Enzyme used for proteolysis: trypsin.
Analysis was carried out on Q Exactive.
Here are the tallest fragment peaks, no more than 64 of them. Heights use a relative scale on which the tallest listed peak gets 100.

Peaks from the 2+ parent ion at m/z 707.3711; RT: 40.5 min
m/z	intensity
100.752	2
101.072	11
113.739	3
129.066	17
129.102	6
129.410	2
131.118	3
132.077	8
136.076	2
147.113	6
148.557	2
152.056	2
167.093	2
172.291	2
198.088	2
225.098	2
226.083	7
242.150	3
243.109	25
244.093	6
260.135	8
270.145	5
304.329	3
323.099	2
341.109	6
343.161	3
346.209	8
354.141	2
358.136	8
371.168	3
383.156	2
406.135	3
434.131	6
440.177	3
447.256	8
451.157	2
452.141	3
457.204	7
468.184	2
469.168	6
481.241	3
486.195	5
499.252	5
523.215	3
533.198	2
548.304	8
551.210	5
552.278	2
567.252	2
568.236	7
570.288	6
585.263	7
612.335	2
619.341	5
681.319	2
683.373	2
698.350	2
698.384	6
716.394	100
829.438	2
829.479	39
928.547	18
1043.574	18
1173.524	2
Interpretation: GANQN(+0.98)VIPATTGAAK
Probability: 0.99
Other candidates: nothing close
Theoretical neutral mass: 1412.7260 Da
Error: +1.2 ppm
Bonds covered: 11 of 14
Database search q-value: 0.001
Measured neutral mass: 1412.728 Da
Residues whose order the peaks leave open: G1-A2, G12-A14
Marked peaks: 147.113 is y1, 346.209 is y4, 447.256 is y5, 548.304 is y6, 619.341 is y7, 716.394 is y8, 829.479 is y9, 928.547 is y10, 1043.574 is y11, 129.066 is b2, 243.109 is b3, 371.168 is b4, 486.195 is b5, 585.263 is b6, 698.350 is b7, 129.102 is y1-H2O, 698.384 is y8-H2O, 225.098 is b3-H2O, 226.083 is b3-NH3, 354.141 is b4-NH3, 468.184 is b5-H2O, 469.168 is b5-NH3, 567.252 is b6-H2O, 568.236 is b6-NH3, 681.319 is b7-NH3, 101.072 is a2, 244.093 is int. QN(+0.98), 270.145 is int. PAT, 343.161 is int. QN(+0.98)V, 358.136 is int. NQN(+0.98), 457.204 is int. NQN(+0.98)V, 499.252 is int. PATTGA